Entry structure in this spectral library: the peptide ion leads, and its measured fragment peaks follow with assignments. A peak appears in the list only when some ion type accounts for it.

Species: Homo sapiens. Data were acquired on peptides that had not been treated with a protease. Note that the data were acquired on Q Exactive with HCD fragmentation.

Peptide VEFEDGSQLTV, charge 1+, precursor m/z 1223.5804
* 120.081   16 <imm(F)>
* 216.097   13 <int(SQ)>
* 219.133   13 <y(2)+>
* 229.118   29 <b(2)+>
* 242.149   18 <int(QL)>
* 273.120   18 <int(GSQ)>
* 277.117   26 <int(EF)>
* 376.185   21 <b(3)+>
* 386.203   25 <int(GSQL)>
* 388.147   30 <int(DGSQ)>
* 392.145   36 <int(FED)>
* 406.158   16 <int(EFE)>
* 442.269   21 <y(4)-H2O+>
* 449.166   15 <int(FEDG)>
* 460.275   22 <y(4)+>
* 505.229   27 <b(4)+>
* 586.320   13 <y(6)-H2O+>
* 620.256   40 <b(5)+>
* 659.267   19 <b(6)-H2O+>
* 677.275   26 <b(6)+>
* 746.296   43 <b(7)-H2O+>
* 764.310   38 <b(7)+>
* 874.357   73 <b(8)-H2O+>
* 875.348   19 <b(8)-NH3+>
* 892.368   100 <b(8)+>
* 977.457   20 <y(9)-H2O+>
* 987.442   43 <b(9)-H2O+>
* 995.468   18 <y(9)+>
* 1005.452   97 <b(9)+>
* 1088.490   28 <b(10)-H2O+>
* 1106.492   22 <b(10)+>
Conf.: 99%